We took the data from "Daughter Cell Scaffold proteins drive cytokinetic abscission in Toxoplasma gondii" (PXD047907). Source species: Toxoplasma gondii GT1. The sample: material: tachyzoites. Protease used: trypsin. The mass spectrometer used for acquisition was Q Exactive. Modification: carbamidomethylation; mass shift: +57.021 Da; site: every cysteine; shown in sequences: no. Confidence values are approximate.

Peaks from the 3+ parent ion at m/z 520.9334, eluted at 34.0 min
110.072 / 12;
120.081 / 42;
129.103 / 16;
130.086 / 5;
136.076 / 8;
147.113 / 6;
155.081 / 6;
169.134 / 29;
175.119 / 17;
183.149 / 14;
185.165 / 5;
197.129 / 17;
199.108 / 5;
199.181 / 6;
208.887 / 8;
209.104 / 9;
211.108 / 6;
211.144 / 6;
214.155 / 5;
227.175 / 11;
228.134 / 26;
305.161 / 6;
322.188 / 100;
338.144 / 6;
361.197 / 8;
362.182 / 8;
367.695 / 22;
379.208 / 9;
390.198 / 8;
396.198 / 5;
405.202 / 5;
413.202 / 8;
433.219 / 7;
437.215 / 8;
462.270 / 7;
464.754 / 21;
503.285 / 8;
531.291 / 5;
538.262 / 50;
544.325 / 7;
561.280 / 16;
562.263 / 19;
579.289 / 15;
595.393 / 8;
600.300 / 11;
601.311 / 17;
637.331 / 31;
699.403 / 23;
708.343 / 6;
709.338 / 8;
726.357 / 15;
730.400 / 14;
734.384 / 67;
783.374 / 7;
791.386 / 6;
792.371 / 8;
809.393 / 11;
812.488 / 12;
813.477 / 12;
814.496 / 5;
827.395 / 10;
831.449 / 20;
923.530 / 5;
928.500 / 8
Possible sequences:
- QIHAEFTPVTDFR: 99%
Modifications: none | Elemental formula: C71H105N19O21 | Calculated monoisotopic mass: 1559.7732 Da | Precursor mass error: +3.3 ppm | Bond coverage: 9 of 12 | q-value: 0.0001 | Protein: Putative U2 snRNP auxiliary factor (TGGT1_236910, A0A125YHP4) | Position in protein: 139-151
Assigned peaks: 110.072 immonium H, 120.081 immonium F, 169.134 int(PV-CO), 175.119 y1, 197.129 int(PV), 199.108 int(TP), 209.104 int(HA), 214.155 a2, 305.161 y2-NH3, 322.188 y2, 338.144 int(HAE), 361.197 b3-H2O, 362.182 b3-NH3, 367.695 y6++, 379.208 b3, 405.202 b7-H2O++, 413.202 int(PVTD), 433.219 b4-NH3, 437.215 y3, 538.262 y4, 561.280 b5-H2O, 562.263 b5-NH3, 579.289 b5, 637.331 y5, 708.343 b6-H2O, 709.338 b6-NH3, 726.357 b6, 734.384 y6, 809.393 b7-H2O